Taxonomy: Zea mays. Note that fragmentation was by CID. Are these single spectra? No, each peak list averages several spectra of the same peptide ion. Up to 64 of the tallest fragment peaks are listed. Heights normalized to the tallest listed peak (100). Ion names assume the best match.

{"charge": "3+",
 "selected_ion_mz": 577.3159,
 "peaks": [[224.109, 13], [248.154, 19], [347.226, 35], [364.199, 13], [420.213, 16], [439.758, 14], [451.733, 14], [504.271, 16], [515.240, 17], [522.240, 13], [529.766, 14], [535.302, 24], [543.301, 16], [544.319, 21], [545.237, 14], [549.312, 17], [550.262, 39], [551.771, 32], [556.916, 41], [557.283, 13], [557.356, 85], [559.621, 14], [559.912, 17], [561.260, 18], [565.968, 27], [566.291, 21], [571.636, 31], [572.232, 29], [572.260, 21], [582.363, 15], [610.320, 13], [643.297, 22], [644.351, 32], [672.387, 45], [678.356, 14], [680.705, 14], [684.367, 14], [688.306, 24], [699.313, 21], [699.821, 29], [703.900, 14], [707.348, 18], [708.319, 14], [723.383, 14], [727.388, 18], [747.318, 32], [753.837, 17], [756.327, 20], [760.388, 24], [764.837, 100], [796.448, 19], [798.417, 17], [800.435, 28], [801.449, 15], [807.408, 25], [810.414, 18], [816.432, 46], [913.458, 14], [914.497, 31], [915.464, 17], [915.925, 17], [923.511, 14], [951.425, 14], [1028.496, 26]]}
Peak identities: 248.154 y2, 347.226 y3, 557.356 y5, 672.387 y6, 800.435 y7, 914.497 y8, 543.301 b5, 644.351 b6, 816.432 b8, 529.766 b10^2+, 727.388 b7-H2O, 364.199 b7-H2O^2+, 798.417 b8-H2O, 913.458 b9-NH3, 571.636 precursor-NH3^3+, 801.449 y7 iso1
Best hit: KVSVETTANQDPLVTK, very strong, 99%
Molecular formula: C74H128N20O27
Calculated monoisotopic mass: 1728.9258 Da
Explained intensity: 31%
Bonds covered: 8 of 15
Residues the ladder does not order: K1-E5, T7-A8, P12-L13, T15-K16